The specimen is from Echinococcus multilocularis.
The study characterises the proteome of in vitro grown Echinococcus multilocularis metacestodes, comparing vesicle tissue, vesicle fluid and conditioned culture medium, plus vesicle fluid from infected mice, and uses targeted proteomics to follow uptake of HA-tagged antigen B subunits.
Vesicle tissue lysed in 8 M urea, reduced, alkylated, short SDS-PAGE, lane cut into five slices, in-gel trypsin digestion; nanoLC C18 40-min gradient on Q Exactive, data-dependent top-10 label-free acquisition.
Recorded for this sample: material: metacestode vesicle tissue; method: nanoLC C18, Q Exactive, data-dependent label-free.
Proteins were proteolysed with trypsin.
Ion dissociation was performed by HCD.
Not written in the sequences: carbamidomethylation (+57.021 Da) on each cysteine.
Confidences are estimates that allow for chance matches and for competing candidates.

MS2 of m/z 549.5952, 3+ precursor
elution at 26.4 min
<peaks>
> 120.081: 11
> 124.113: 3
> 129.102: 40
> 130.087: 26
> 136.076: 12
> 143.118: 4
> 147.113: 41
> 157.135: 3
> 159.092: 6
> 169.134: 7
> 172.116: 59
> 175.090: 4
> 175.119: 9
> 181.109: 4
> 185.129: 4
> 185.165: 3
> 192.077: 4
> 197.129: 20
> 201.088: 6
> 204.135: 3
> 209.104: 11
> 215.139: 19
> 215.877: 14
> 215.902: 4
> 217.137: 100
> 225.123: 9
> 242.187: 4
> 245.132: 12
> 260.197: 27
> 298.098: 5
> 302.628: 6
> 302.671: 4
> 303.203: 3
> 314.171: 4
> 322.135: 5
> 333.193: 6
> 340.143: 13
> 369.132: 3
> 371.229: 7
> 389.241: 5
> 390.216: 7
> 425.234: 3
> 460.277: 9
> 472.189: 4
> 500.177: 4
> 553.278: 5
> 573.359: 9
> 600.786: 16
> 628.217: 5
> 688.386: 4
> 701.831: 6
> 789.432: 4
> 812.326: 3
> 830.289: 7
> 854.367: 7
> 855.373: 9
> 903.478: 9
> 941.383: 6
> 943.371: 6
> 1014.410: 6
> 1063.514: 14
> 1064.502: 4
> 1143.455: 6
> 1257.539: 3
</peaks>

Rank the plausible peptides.
  MIMAHCNTDLAEIK - 99%

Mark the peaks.
- y1, 147.113
- y2, 260.197
- y3, 389.241
- y4, 460.277
- y5, 573.359
- y6, 688.386
- y7, 789.432
- y8, 903.478
- y9, 1063.514
- y10^2, 600.786
- y12^2, 701.831
- b2, 245.132
- y1-H2O, 129.102
- y1-NH3, 130.087
- y2-H2O, 242.187
- y3-H2O, 371.229
- b8-H2O, 941.383
- a2, 217.137
- int(LA-CO), 157.135
- int(AH-CO), 181.109
- int(LA), 185.129
- int(AE), 201.088
- int(AH), 209.104
- int(HC), 298.098
- int(LAE), 314.171
- int(MAH), 340.143
- int(AHC), 369.132
- int(MAHC), 500.177

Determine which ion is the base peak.
m/z 217.137 is identified as a2, representing the first 2 residues (MI), charge 1+, minus CO.

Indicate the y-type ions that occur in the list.
y1, y2, y3, y4, y5, y6, y7, y8, y9, y10 and y12.